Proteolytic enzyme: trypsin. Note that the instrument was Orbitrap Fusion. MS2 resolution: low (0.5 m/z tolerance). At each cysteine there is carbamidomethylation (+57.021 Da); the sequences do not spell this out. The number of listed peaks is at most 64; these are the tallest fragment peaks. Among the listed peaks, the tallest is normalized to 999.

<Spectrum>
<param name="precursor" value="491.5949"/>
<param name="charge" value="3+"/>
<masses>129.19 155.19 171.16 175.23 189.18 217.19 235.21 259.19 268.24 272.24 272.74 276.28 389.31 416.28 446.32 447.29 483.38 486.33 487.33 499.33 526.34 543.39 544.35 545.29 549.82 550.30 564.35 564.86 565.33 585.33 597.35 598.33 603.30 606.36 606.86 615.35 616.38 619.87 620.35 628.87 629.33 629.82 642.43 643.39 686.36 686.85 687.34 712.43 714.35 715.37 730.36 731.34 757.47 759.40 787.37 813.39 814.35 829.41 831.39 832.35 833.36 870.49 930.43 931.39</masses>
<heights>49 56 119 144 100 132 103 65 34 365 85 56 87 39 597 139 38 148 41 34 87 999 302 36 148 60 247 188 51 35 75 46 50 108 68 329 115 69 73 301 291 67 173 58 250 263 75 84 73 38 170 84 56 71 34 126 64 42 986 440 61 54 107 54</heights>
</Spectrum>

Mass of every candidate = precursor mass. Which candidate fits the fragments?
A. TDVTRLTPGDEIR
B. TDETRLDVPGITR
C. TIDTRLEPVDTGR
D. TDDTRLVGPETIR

The peptide is TDETRLDVPGITR (B). Matches (b and y ions) = 5 for A, 17 for B, 4 for C and 7 for D.

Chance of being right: 99%
Peak assignments:
ion	m/z
y1	175.23
a2	189.18
b2	217.19
y2-NH3	259.19
y5^2	272.24
y2	276.28
y3	389.31
b7^2	416.28
y4	446.32
y5-NH3	526.34
y5	543.39
y5 isotope	544.35
y10^2	564.35
b5-H2O	585.33
b5	603.30
y11^2	628.87
y6	642.43
y6 isotope	643.39
y12^2	686.85
y7	757.47
b7-H2O	813.39
b7-H2O isotope	814.35
b7	831.39
b7 isotope	832.35
y8	870.49
b8	930.43
b8 isotope	931.39